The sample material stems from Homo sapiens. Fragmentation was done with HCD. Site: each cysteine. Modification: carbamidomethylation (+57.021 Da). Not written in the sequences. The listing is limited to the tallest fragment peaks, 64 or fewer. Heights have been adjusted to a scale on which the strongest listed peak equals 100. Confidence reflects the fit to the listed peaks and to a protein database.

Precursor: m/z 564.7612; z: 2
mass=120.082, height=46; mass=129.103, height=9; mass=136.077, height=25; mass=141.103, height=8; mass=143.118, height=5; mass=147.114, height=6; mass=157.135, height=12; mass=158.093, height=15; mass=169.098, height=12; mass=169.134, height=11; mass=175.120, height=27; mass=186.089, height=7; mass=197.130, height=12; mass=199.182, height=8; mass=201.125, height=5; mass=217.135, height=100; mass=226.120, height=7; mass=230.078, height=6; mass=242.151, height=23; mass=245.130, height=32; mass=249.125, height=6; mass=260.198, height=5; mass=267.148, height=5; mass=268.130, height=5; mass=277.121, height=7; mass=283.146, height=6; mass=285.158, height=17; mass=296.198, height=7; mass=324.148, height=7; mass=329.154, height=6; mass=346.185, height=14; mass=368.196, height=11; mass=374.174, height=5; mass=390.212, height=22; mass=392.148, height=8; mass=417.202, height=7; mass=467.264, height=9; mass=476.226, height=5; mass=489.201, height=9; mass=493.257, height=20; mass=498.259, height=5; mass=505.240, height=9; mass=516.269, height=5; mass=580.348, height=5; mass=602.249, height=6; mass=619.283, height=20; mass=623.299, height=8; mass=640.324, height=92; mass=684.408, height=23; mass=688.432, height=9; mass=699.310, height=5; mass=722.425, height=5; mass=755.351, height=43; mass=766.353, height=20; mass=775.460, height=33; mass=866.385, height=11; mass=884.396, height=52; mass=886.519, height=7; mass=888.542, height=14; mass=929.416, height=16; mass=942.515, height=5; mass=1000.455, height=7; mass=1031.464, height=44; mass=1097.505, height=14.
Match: PFEDFFGNR
Match probability: 0.99
Also possible: none
Mods: none
Monoisotopic mass: 1127.5036 Da
Bond coverage: 7 of 8
Protein match: DnaJ homolog subfamily B member 6 (DNAJB6, O75190)
Position in protein: 118-126
Taxon: Homo sapiens
Neutral mass: 1127.508 Da
Stretches of unproven order: G7-N8
Ion assignments:
120.08	imm F
158.09	y1-NH3
175.12	y1
217.14	a2
245.13	b2
249.13	internal-FE-CO
277.12	internal-FE
346.19	y3
374.17	b3
392.15	internal-FED
476.23	y4-NH3
489.20	b4
493.26	y4
623.30	y5-NH3
640.32	y5
755.35	y6
866.39	y7-H2O
884.40	y7
1031.46	y8